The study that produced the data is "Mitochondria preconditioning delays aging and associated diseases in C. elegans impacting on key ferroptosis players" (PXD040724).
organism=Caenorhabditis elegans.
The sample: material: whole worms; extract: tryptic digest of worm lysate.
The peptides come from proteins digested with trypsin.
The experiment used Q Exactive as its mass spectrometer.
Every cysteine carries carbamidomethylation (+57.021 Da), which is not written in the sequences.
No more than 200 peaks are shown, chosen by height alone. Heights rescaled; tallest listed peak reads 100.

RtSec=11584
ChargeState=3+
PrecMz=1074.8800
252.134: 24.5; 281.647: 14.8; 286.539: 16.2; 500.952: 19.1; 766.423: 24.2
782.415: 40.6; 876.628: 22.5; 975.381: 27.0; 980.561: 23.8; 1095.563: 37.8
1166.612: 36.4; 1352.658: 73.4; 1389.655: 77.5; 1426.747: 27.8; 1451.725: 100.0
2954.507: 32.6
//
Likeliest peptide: KPNSQNIFGGSQMPATIVDAADTLFIMDLK (prob. 90%)
Elemental formula: C142H228N36O45S2; Monoisotopic mass: 3221.6101 Da; Error: +2.5 ppm; Share of listed intensity explained: 69%; Cleavages seen: 8 of 29; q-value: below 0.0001; Precursor neutral mass: 3221.618 Da; Residues the ladder does not order: K1-I7, F8-M13, P14-I17, D19-A20, T23-L24, F25-K30
Fragment matches:
766.423 y6+
782.415 b7+
980.561 y8+
1095.563 y9+
1166.612 y10+
1352.658 y12+
1389.655 b13+
1451.725 y13+